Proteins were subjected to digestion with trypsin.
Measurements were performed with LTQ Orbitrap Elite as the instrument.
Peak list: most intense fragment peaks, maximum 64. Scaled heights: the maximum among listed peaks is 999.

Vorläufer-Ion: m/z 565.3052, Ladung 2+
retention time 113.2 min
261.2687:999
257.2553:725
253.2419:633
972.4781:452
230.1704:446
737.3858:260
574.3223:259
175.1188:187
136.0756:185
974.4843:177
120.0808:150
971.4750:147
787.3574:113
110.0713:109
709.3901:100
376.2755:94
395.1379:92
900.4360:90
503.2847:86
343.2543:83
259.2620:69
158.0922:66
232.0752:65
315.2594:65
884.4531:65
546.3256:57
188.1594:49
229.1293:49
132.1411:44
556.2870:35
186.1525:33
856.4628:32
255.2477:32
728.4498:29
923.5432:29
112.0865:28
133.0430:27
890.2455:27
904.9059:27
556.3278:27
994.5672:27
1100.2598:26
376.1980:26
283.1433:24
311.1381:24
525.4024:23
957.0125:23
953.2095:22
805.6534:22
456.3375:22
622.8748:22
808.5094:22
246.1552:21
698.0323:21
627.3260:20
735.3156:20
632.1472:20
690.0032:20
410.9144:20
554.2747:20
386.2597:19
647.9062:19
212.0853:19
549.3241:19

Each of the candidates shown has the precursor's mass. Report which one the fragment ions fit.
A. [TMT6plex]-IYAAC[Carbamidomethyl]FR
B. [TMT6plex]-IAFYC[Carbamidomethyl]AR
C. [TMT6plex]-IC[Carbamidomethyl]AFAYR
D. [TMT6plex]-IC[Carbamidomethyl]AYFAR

Option: D; peptide: [TMT6plex]-IC[Carbamidomethyl]AYFAR.

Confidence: near certain, 99%
Annotated peaks: imm. R-NH3 (112.0865); imm. F (120.0808); imm. C(cam) (133.0430); imm. Y (136.0756); y1-NH3 (158.0922); y1 (175.1188); y2-NH3 (229.1293); tag ion (230.1704); y2 (246.1552); a1 (315.2594); b1 (343.2543); y3-NH3 (376.1980); int C[Carbamidomethyl]AY (395.1379); b2 (503.2847); a3 (546.3256); y4 (556.2870); b3 (574.3223); y5 (627.3260); a4 (709.3901); b4 (737.3858); y6 (787.3574); a5 (856.4628); b5 (884.4531)